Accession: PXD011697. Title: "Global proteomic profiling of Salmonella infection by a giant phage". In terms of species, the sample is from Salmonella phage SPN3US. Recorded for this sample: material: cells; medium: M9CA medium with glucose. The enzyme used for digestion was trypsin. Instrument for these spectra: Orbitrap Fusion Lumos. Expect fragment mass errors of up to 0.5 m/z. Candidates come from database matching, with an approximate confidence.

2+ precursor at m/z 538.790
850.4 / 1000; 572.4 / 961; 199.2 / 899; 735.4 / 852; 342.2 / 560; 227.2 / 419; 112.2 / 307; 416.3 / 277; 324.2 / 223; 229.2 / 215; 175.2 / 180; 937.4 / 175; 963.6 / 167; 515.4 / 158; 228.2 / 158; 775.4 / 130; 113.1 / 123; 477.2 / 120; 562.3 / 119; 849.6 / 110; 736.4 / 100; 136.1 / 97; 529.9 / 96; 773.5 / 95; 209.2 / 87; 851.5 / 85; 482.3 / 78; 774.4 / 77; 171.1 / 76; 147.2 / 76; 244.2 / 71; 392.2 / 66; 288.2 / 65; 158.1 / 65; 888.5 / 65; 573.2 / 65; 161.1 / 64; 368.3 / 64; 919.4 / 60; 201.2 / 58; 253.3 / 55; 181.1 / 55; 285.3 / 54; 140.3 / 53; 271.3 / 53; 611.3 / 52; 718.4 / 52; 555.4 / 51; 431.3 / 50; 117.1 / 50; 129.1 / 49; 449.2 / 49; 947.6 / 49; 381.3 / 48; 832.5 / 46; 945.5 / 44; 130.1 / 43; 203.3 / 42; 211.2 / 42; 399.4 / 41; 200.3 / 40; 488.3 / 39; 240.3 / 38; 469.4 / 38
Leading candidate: [+26.0157]-LSDYGVQLR, fair
Neutral mass: 1075.565 Da
Marked peaks: 112.2 is a1; 136.1 is imm(Y); 140.3 is b1; 158.1 is y1-NH3; 175.2 is y1; 199.2 is a2; 209.2 is b2-H2O; 227.2 is b2; 288.2 is y2; 324.2 is b3-H2O; 342.2 is b3; 368.3 is y6++; 416.3 is y3; 469.4 is y8++; 477.2 is a4; 515.4 is y4; 529.9 is prec-H2O++; 555.4 is y5-NH3; 562.3 is b5; 572.4 is y5; 573.2 is y5 isotope; 718.4 is y6-NH3; 735.4 is y6; 736.4 is y6 isotope; 832.5 is y7-H2O; 850.4 is y7; 851.5 is y7 isotope; 919.4 is y8-H2O; 937.4 is y8